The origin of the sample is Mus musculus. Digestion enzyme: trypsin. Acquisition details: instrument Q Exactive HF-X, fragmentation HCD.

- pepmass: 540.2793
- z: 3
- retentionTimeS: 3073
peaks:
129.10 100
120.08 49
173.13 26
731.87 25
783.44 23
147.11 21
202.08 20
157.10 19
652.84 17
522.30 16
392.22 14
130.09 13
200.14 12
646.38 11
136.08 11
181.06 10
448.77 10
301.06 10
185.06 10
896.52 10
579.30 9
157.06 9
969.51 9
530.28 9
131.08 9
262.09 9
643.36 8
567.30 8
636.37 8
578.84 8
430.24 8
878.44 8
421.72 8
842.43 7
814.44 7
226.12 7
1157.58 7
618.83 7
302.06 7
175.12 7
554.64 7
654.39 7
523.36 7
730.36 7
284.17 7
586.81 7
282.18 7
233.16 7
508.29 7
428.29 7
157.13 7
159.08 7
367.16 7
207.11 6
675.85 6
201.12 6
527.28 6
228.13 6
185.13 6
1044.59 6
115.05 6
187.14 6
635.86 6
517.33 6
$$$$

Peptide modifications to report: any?
No, nothing to report.

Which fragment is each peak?
Imm-F	120.08
a2	129.10
y1-NH3	130.09
int(SA-CO)	131.08
y1	147.11
b2	157.10
int(SA)	159.08
b3-H2O	226.12
y2	284.17
y6^2	392.22
y4-H2O	508.29
y8-NH3^2	527.28
y9^2	579.30
y10^2	652.84
y5	654.39
y12^2	731.87
y6	783.44
y7	969.51
y9	1157.58

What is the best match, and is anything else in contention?
GVSAFSTWEKELHK
Probability correct: 0.99

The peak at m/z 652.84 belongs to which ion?
The ion y10^2 gives the peak at m/z 652.84; it corresponds to the last 10 residues (FSTWEKELHK), charge 2+.

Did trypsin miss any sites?
n = 1; after K10.

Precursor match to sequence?
The theoretical value, m/z 540.2790, yields a relative error of +0.6 ppm.

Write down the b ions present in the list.
b2.